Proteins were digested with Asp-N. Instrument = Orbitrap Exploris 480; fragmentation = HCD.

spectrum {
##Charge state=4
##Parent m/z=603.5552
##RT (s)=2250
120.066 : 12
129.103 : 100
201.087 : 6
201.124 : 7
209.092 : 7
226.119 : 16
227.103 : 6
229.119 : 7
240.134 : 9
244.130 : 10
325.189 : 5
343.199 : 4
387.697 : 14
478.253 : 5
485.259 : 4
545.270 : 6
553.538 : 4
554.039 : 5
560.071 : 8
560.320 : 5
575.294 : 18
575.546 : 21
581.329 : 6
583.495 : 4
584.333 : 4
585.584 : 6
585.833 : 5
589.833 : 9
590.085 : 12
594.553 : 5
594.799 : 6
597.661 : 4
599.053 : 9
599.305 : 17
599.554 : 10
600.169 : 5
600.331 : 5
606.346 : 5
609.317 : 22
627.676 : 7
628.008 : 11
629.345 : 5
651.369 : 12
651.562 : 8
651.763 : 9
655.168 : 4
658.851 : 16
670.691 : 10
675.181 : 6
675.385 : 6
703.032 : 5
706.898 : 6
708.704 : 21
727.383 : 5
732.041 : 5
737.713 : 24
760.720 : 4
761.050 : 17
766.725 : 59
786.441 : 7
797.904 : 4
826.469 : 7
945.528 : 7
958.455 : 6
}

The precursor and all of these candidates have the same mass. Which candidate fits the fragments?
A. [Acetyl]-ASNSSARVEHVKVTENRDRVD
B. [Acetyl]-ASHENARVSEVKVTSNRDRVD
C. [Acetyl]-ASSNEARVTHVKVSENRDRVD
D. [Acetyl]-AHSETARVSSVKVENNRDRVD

The answer is C. The counts of b and y ions that match are 5 for A, 4 for B, 13 for C and 2 for D.

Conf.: 99%
What each peak is:
* 201.09 = b2
* 387.70 = y6++
* 485.26 = y12+++
* 545.27 = y9++
* 553.54 = y19++++
* 575.29 = y20++++
* 575.55 = y20++++ M+1
* 599.05 = precursor-H2O++++
* 599.31 = precursor-NH3++++
* 599.55 = precursor-NH3++++ M+1
* 609.32 = y10++
* 627.68 = y16+++
* 628.01 = y16+++ M+1
* 658.85 = y11++
* 670.69 = y17+++
* 708.70 = y18+++
* 727.38 = y12++
* 737.71 = y19+++
* 766.73 = y20+++
* 958.46 = b9